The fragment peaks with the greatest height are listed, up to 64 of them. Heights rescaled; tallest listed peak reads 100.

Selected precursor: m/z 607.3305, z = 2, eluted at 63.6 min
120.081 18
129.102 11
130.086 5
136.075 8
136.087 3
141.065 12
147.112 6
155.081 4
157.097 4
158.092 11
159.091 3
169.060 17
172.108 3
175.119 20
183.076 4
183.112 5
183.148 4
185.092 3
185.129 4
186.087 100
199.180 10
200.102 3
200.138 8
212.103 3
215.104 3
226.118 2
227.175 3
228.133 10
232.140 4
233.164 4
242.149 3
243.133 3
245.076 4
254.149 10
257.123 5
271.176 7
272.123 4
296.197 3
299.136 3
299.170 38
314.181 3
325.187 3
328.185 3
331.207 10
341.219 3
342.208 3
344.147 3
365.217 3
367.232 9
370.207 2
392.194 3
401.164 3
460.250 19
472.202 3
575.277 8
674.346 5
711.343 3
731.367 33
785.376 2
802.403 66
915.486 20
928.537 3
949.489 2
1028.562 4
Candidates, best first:
1. ANLIAGVDEVGR [confident]
Chemical formula: C51H88N16O18 | Calculated monoisotopic mass: 1212.6463 Da | Precursor mass error: +0.2 ppm | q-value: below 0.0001 | Neutral mass: 1212.646 Da
Matched peaks: 186.087 [b2]; 802.403 [y8]; 299.170 [b3]; 731.367 [y7]; 915.486 [y9]; 175.119 [y1]; 460.250 [y4]; 169.060 [b2-NH3]; 158.092 [a2]; 129.102 [int. GV-CO]; 228.133 [int. NL]; 331.207 [y3]; 199.180 [int. LI-CO]; 575.277 [y5]; 200.138 [int. NL-CO]; 271.176 [a3]; 674.346 [y6]; 1028.562 [y10]; 272.123 [int. GVD]; 157.097 [int. GV]; 245.076 [int. DE]; 232.140 [y2]; 185.129 [int. IA]; 314.181 [y3-NH3]; 227.175 [int. LI]; 242.149 [int. IAG]; 344.147 [int. VDE]; 341.219 [int. NLI]; 401.164 [int. GVDE]; 785.376 [y8-NH3]

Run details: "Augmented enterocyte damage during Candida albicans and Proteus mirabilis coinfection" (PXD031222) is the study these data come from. The study's record names Candida albicans and Proteus mirabilis HI4320. Sample details: strain: HI4320; medium: KBM cell culture medium; treatment: none (unconditioned medium); time: 5 h. The proteins underwent trypsin digestion. Data acquired on Q Exactive HF.